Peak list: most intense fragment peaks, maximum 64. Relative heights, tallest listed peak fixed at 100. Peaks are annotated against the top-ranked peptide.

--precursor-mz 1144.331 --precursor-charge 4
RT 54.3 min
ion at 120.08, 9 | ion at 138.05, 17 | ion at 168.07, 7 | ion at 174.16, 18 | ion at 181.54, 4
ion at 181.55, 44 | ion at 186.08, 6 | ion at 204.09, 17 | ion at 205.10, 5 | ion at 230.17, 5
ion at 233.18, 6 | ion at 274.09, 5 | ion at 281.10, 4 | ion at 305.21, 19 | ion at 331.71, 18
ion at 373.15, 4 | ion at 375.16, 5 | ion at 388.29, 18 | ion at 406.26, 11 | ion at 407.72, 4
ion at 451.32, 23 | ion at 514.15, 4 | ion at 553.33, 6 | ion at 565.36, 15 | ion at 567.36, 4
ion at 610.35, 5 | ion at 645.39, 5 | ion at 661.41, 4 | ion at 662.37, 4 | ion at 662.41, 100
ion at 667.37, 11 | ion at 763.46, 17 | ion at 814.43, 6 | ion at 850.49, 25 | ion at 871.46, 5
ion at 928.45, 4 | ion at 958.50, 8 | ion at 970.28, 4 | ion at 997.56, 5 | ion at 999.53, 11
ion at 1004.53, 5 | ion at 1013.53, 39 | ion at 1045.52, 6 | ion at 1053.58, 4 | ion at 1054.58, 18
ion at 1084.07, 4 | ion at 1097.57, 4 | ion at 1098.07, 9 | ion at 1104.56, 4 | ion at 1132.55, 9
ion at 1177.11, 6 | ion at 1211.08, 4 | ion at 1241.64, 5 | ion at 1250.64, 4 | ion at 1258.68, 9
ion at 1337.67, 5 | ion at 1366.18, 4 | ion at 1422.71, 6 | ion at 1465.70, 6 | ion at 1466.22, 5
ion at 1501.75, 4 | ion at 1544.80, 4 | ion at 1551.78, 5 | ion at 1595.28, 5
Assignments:
mz,ion
451.32,y1
565.36,y2
662.41,y3
331.71,y3++
763.46,y4
850.49,y5
997.56,y6
1054.58,y7
1258.68,y9
1544.80,y12
406.26,b1
553.33,b2
610.35,b3
667.37,b4
814.43,b5
871.46,b6
958.50,b7
1045.52,b8
1132.55,b9
1465.70,b12
1013.53,b14++
1097.57,b16++
1422.71,b24++
1466.22,b25++
645.39,y3-NH3
1241.64,y9-NH3
1004.53,b14-H2O++
1104.56,a9
205.10,FG internal
120.08,immonium F
305.21,whole tag
1098.07,b16++ isotope
Proposed peptides:
1) (+304.21)-TFGGFGSSSFGEQK(+304.21)PAGTFSSGGGSVASQGFGFSTPNK(+304.21): 99%
Mods: a TMTpro tag on the N-terminus, a TMTpro tag on K14 and a TMTpro tag on K38
Chemical formula: C186[13C]21H308N46[15N]6O64
Theoretical neutral mass: 4573.2972 Da
Explained intensity: 63%
Bonds covered: 23 of 37
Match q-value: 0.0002
Observed mass: 4573.295 Da
Order not fixed by the main ion series: F10-E12, Q13-K14, P15-A16, G17-G24, A27-Q29, G30-F31

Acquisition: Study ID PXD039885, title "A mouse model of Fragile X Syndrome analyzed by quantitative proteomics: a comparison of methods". The biological source of the sample is Mus musculus. Conditions of this sample: material: cerebellum; tmt mix: wild type and Fmr1 knockout. Digestion protease: trypsin. The instrument was Orbitrap Eclipse, and the fragmentation method was HCD.